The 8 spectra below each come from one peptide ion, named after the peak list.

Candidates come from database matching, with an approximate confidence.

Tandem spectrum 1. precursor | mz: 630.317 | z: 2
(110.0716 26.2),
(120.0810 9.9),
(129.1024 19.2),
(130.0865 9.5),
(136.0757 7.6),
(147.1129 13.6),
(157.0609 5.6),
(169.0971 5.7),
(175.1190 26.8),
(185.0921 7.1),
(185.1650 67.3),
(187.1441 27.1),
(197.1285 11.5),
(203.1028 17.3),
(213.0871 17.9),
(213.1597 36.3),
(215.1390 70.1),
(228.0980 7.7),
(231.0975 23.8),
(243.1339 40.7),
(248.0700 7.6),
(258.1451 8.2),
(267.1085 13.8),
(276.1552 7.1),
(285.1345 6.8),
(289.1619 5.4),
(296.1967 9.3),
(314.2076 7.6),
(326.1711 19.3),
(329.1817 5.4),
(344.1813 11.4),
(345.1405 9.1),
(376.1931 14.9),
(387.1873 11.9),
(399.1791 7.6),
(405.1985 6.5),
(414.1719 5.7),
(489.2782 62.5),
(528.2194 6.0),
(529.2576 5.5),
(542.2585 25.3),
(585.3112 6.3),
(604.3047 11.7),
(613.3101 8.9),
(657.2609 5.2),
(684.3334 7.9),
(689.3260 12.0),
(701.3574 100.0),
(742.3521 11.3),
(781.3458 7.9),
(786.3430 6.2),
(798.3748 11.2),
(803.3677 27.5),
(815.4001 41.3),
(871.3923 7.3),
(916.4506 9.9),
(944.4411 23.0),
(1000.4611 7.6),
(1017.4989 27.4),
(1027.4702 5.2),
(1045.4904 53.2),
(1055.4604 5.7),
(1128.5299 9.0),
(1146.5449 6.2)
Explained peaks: [(147.1129, "y1"), (276.1552, "y2"), (405.1985, "y3"), (542.2585, "y4"), (689.3260, "y5"), (803.3677, "y6"), (916.4506, "y7"), (1017.4989, "y8"), (1146.5449, "y9"), (243.1339, "b2"), (344.1813, "b3"), (129.1024, "y1-18"), (130.0865, "y1-17"), (258.1451, "y2-18"), (387.1873, "y3-18"), (786.3430, "y6-17"), (1128.5299, "y9-18"), (326.1711, "b3-18"), (701.3574, "b6-17"), (215.1390, "a2"), (203.1028, "int(ET-28)"), (213.0871, "int(ET-18)"), (231.0975, "int(ET)"), (267.1085, "int(HE)"), (285.1345, "int(FH)"), (329.1817, "int(TIN)"), (399.1791, "int(NFH)"), (528.2194, "int(NFHE)"), (110.0716, "immonium H"), (120.0810, "immonium F")]
Interpretation: IETINFHEEK
Posterior probability: 0.99
Order not shown by the fragments: none

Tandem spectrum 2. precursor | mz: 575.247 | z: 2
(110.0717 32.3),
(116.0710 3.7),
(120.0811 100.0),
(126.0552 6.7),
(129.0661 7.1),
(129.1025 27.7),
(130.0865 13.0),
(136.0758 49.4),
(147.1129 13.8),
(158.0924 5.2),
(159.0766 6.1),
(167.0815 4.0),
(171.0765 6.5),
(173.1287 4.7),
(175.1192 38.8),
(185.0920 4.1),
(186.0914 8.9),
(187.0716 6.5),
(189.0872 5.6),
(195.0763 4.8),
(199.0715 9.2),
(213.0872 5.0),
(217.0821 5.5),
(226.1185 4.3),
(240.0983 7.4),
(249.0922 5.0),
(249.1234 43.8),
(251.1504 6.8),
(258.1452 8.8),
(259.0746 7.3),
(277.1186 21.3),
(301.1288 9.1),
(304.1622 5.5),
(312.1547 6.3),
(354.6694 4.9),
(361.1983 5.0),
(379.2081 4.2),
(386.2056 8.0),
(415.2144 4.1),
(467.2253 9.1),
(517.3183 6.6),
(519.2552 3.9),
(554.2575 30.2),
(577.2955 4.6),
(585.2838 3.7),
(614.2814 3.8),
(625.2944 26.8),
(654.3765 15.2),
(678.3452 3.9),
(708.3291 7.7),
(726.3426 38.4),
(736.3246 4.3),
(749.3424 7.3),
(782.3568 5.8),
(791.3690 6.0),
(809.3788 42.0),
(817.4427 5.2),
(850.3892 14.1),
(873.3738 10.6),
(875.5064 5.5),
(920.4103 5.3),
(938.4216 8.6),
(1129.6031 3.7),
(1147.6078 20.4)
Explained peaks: [(175.1192, "y1"), (304.1622, "y2"), (467.2253, "y3"), (554.2575, "y4"), (625.2944, "y5"), (726.3426, "y6"), (873.3738, "y7"), (277.1186, "b2"), (158.0924, "y1-17"), (708.3291, "y6-18"), (354.6694, "y6-18^2"), (809.3788, "y7-64"), (938.4216, "y8-64"), (249.1234, "a2"), (159.0766, "int(AS)"), (249.0922, "int(M(ox)T)"), (120.0811, "immonium F"), (136.0758, "immonium Y")]
Interpretation: FEM(ox)TASYER
Posterior probability: 0.99
Order not shown by the fragments: F1-E2

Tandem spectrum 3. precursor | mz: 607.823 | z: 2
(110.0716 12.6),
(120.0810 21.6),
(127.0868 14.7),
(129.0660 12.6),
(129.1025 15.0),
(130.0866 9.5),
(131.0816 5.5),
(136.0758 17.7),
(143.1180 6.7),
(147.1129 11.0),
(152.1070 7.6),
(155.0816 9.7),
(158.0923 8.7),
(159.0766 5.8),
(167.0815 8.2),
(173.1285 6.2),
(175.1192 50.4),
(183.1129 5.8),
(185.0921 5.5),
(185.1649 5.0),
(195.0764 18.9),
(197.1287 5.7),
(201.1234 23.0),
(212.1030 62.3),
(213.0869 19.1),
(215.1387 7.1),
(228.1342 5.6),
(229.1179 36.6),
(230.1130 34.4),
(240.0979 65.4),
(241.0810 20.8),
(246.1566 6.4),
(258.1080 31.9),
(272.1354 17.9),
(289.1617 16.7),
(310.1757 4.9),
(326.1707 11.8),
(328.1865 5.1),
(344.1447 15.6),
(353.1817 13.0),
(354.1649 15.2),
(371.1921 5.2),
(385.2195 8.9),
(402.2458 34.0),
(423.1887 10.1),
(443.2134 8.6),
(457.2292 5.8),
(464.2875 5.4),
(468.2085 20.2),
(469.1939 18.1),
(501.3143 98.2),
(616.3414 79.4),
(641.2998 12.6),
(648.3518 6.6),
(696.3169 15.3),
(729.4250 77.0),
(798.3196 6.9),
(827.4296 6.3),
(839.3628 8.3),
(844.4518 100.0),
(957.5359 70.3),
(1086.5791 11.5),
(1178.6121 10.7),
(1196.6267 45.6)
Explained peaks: [(175.1192, "y1"), (289.1617, "y2"), (402.2458, "y3"), (501.3143, "y4"), (616.3414, "y5"), (729.4250, "y6"), (844.4518, "y7"), (957.5359, "y8"), (1086.5791, "y9"), (258.1080, "b2"), (371.1921, "b3"), (158.0923, "y1-17"), (272.1354, "y2-17"), (385.2195, "y3-17"), (827.4296, "y7-17"), (240.0979, "b2-18"), (241.0810, "b2-17"), (353.1817, "b3-18"), (354.1649, "b3-17"), (468.2085, "b4-18"), (469.1939, "b4-17"), (696.3169, "b6-18"), (230.1130, "a2"), (201.1234, "int(ID-28)"), (228.1342, "int(LN)"), (229.1179, "int(ID)"), (328.1865, "int(LDV)"), (344.1447, "int(DLD)"), (443.2134, "int(DLDV)"), (457.2292, "int(IDLD)")]
Interpretation: QEIDLDVLNR
Posterior probability: 0.99
Order not shown by the fragments: none

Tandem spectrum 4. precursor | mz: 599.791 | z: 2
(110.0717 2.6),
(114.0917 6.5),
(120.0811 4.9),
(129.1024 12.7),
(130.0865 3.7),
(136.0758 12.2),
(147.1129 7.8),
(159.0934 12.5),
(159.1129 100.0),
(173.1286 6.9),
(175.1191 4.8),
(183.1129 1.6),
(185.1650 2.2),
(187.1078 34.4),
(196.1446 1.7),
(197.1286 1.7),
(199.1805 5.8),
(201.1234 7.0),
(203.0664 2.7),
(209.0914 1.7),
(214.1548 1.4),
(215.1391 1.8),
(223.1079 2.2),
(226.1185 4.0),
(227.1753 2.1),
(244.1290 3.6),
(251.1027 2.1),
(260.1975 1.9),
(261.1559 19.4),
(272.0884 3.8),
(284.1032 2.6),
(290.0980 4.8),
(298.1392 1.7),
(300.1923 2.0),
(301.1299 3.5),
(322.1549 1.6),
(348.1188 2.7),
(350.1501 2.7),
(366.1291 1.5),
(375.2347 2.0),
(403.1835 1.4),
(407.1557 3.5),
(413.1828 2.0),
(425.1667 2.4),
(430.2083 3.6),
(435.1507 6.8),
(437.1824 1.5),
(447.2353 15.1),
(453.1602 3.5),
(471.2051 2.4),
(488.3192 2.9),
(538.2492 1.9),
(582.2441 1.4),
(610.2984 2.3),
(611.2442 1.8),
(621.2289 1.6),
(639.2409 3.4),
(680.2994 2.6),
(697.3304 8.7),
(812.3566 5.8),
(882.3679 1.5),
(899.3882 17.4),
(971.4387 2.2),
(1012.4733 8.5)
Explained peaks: [(147.1129, "y1"), (261.1559, "y2"), (447.2353, "y3"), (610.2984, "y4"), (697.3304, "y5"), (812.3566, "y6"), (899.3882, "y7"), (1012.4733, "y8"), (187.1078, "b2"), (300.1923, "b3"), (129.1024, "y1-18"), (130.0865, "y1-17"), (244.1290, "y2-17"), (430.2083, "y3-17"), (680.2994, "y5-17"), (882.3679, "y7-17"), (159.1129, "a2"), (173.1286, "int(IS-28)"), (183.1129, "int(IS-18)"), (201.1234, "int(IS)"), (203.0664, "int(SD)"), (223.1079, "int(SY-28)"), (251.1027, "int(SY)"), (272.0884, "int(SDS-18)"), (290.0980, "int(SDS)"), (301.1299, "int(WN)"), (322.1549, "int(YW-28)"), (348.1188, "int(DSY-18)"), (350.1501, "int(YW)"), (366.1291, "int(DSY)"), (403.1835, "int(ISDS)"), (437.1824, "int(SYW)"), (453.1602, "int(SDSY)"), (136.0758, "immonium Y"), (159.0934, "immonium W")]
Interpretation: SVISDSYWNK
Posterior probability: 0.99
Order not shown by the fragments: S1-V2

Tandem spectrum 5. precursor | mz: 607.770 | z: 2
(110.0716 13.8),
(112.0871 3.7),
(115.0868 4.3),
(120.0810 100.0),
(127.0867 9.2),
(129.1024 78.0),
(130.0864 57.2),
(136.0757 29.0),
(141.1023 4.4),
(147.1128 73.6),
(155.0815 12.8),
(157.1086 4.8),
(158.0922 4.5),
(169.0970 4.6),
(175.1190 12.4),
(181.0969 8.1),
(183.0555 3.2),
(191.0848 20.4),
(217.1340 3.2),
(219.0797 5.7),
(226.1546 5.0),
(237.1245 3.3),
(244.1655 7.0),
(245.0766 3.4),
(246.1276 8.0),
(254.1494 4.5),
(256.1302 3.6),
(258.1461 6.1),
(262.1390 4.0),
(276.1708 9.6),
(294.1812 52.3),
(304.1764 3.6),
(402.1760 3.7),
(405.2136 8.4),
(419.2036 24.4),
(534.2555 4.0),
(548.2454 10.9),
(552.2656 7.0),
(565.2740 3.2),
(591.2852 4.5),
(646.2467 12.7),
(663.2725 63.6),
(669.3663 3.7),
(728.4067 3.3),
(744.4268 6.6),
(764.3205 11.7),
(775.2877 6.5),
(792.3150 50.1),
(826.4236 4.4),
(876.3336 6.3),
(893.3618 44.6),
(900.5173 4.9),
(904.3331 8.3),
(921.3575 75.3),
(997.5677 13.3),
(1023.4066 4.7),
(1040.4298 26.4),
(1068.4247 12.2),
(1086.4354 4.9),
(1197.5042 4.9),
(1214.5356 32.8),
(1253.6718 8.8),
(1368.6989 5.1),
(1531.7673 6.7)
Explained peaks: [(147.1128, "y1"), (294.1812, "y2"), (552.2656, "y4"), (304.1764, "b2"), (419.2036, "b3"), (548.2454, "b4"), (663.2725, "b5"), (792.3150, "b6"), (921.3575, "b7"), (1068.4247, "b8"), (129.1024, "y1-18"), (130.0864, "y1-17"), (276.1708, "y2-18"), (405.2136, "y3-18"), (534.2555, "y4-18"), (402.1760, "b3-17"), (646.2467, "b5-17"), (775.2877, "b6-17"), (904.3331, "b7-17"), (764.3205, "a6"), (893.3618, "a7"), (1040.4298, "a8"), (1214.5356, "precursor"), (245.0766, "int(DE)"), (112.0871, "immonium R-17"), (120.0810, "immonium F")]
Interpretation: RFDEDEEFK
Posterior probability: 0.99
Order not shown by the fragments: R1-F2

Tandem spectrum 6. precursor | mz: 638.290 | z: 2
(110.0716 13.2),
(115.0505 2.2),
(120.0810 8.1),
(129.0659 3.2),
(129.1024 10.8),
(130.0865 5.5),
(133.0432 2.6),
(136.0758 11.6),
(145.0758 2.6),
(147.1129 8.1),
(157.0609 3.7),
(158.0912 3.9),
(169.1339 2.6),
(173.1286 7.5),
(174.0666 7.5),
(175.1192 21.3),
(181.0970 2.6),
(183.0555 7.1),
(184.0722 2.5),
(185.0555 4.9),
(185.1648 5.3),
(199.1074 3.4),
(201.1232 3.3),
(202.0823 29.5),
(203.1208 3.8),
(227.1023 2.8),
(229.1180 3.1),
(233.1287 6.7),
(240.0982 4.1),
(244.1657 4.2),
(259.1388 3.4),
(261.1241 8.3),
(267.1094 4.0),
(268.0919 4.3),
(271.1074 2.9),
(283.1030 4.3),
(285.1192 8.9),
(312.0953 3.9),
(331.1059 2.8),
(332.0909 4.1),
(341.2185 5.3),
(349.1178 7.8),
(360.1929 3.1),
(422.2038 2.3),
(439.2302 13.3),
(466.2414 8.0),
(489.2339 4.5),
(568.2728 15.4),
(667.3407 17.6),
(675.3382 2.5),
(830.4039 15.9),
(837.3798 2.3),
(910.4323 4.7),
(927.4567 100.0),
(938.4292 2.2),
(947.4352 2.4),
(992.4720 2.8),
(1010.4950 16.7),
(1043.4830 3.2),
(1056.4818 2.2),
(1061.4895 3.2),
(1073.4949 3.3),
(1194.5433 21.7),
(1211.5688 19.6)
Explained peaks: [(175.1192, "y1"), (439.2302, "y3"), (568.2728, "y4"), (667.3407, "y5"), (830.4039, "y6"), (927.4567, "y7"), (202.0823, "b2"), (349.1178, "b3"), (158.0912, "y1-17"), (259.1388, "y2-17"), (422.2038, "y3-17"), (910.4323, "y7-17"), (1010.4950, "y8-64"), (1056.4818, "y8-18"), (184.0722, "b2-18"), (185.0555, "b2-17"), (285.1192, "b3-64"), (331.1059, "b3-18"), (332.0909, "b3-17"), (201.1232, "int(VE-28)"), (229.1180, "int(VE)"), (233.1287, "int(PY-28)"), (261.1241, "int(PY)"), (360.1929, "int(PYV)"), (489.2339, "int(PYVE)"), (136.0758, "immonium Y")]
Interpretation: SNM(ox)PYVEYTR
Posterior probability: 0.99
Order not shown by the fragments: S1-N2, Y8-T9

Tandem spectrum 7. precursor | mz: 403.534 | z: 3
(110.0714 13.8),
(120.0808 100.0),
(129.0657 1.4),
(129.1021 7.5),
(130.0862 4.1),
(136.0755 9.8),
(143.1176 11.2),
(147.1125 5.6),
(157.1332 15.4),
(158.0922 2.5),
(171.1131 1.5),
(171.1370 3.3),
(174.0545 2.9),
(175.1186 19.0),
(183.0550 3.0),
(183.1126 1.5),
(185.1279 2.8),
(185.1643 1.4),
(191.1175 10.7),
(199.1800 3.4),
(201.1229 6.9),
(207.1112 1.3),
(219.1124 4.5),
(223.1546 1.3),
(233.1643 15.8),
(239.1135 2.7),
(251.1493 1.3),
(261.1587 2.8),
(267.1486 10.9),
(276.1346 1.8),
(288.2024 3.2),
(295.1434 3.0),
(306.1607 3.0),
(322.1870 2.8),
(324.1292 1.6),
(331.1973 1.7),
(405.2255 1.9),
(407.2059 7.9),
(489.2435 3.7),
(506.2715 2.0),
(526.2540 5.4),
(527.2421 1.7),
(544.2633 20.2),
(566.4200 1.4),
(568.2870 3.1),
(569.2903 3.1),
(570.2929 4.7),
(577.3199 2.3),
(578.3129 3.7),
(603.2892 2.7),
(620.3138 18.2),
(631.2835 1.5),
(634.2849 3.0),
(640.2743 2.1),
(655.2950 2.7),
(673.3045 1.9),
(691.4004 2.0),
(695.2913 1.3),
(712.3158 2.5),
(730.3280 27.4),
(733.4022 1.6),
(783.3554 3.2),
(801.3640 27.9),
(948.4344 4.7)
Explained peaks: [(175.1186, "y1"), (306.1607, "y2"), (407.2059, "y3"), (544.2633, "y4"), (673.3045, "y5"), (730.3280, "y6"), (801.3640, "y7"), (948.4344, "y8"), (261.1587, "b2"), (158.0922, "y1-17"), (526.2540, "y4-18"), (527.2421, "y4-17"), (655.2950, "y5-18"), (712.3158, "y6-18"), (783.3554, "y7-18"), (233.1643, "a2"), (129.0657, "int(AG)"), (191.1175, "int(FA-28)"), (219.1124, "int(FA)"), (239.1135, "int(HT)"), (267.1486, "int(FF-28)"), (276.1346, "int(FAG)"), (295.1434, "int(FF)"), (324.1292, "int(GEH)"), (110.0714, "immonium H"), (120.0808, "immonium F")]
Interpretation: LFFAGEHTMR
Posterior probability: 0.99
Order not shown by the fragments: L1-F2

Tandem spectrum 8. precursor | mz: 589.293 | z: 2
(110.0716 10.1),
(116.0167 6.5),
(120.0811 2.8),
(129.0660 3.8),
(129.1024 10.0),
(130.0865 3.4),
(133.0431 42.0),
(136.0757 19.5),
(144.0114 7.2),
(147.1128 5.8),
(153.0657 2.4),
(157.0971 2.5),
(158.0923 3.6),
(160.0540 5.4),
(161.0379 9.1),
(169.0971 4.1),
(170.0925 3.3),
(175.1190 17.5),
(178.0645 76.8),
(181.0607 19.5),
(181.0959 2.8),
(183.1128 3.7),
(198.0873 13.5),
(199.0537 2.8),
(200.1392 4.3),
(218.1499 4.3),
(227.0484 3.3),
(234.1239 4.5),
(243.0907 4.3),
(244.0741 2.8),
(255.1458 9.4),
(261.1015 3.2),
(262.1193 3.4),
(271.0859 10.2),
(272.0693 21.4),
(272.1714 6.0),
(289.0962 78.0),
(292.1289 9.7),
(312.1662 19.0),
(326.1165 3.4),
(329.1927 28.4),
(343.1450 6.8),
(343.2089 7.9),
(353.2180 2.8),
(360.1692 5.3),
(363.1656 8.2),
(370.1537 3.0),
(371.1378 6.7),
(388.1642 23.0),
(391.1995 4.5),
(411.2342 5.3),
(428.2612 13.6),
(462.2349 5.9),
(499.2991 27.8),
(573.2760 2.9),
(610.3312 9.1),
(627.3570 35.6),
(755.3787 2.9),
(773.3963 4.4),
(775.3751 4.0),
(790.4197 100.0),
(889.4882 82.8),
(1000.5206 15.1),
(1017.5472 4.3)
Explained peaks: [(175.1190, "y1"), (272.1714, "y2"), (329.1927, "y3"), (428.2612, "y4"), (499.2991, "y5"), (627.3570, "y6"), (790.4197, "y7"), (889.4882, "y8"), (1017.5472, "y9"), (289.0962, "b2"), (388.1642, "b3"), (158.0923, "y1-17"), (255.1458, "y2-17"), (312.1662, "y3-17"), (411.2342, "y4-17"), (610.3312, "y6-17"), (773.3963, "y7-17"), (1000.5206, "y9-17"), (271.0859, "b2-18"), (272.0693, "b2-17"), (370.1537, "b3-18"), (371.1378, "b3-17"), (133.0431, "a1"), (261.1015, "a2"), (360.1692, "a3"), (129.1024, "int(VG-28)"), (157.0971, "int(VG)"), (292.1289, "int(YQ)"), (363.1656, "int(YQA)"), (391.1995, "int(QVY)"), (462.2349, "int(VYQA)"), (136.0757, "immonium Y")]
Interpretation: C(cam)QVYQAVGPR
Posterior probability: 0.99
Order not shown by the fragments: none

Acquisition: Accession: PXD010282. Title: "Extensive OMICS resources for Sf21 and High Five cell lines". The study covers Spodoptera frugiperda and Trichoplusia ni. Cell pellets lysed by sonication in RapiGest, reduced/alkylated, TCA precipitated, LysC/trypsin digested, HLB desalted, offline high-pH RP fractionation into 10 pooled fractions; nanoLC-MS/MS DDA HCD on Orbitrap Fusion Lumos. The proteins had been digested by trypsin. Fragments with a clear isotope pattern were recalculated as singly charged ions.